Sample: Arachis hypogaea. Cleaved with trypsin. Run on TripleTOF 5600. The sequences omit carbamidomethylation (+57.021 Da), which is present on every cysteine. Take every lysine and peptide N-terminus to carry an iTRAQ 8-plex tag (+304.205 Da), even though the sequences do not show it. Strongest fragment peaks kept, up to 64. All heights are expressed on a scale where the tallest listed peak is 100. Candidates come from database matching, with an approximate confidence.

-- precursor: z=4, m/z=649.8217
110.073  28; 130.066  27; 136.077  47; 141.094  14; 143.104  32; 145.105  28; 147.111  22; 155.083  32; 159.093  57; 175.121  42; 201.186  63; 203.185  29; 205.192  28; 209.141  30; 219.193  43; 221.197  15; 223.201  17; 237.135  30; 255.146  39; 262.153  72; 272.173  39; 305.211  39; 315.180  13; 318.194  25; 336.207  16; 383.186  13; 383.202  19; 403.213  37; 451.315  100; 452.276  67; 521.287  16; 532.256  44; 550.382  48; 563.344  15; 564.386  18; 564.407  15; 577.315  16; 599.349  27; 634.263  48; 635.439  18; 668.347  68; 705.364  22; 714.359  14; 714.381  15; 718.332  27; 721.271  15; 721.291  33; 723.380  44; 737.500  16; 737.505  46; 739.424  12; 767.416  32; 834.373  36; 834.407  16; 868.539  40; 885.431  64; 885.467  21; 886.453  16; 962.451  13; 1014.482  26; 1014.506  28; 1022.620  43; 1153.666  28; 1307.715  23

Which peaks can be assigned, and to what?
175.121 is y(1) | 272.173 is y(2) | 403.213 is y(3) | 532.256 is y(4) | 718.332 is y(5) | 737.505 is b(1) | 868.539 is b(2) | 1022.620 is b(4) | 1153.666 is b(5) | 255.146 is y(2)-NH3 | 159.093 is imm W | 305.211 is whole tag

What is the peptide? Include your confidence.
KMPGMPGIDNDNWEMPR
Probability correct: 0.99

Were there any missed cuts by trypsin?
1, after K1.